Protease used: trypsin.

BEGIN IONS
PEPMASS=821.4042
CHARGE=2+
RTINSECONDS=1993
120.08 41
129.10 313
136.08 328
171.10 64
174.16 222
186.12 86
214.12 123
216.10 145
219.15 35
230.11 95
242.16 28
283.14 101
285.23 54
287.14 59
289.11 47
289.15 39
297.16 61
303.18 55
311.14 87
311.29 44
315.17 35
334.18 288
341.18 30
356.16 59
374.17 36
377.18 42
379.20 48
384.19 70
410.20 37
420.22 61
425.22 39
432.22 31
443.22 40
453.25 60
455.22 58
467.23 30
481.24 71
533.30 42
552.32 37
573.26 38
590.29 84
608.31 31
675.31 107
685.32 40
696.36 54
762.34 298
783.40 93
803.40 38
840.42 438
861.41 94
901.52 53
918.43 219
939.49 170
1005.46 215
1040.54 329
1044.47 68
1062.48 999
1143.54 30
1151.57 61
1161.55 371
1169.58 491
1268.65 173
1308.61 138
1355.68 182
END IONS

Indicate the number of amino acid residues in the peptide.
17 residues.

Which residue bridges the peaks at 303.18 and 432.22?
The gap is 129.04, which matches glutamate (E), residue mass 129.04.

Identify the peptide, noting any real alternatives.
  GIYFVGSGVSGGEEGAR - 90%

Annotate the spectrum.
303.18: y3 | 432.22: y4 | 675.31: y7 | 762.34: y8 | 861.41: y9 | 918.43: y10 | 1005.46: y11 | 1062.48: y12 | 1161.55: y13 | 1308.61: y14 | 334.18: b3 | 481.24: b4 | 1044.47: y12-H2O | 1143.54: y13-H2O | 453.25: a4 | 283.14: int(YF-CO) | 311.14: int(YF) | 120.08: Imm-F | 136.08: Imm-Y

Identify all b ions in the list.
b3 and b4.

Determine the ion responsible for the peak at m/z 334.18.
The annotation at m/z 334.18 is b3, which stands for the first 3 residues (GIY), charge 1+.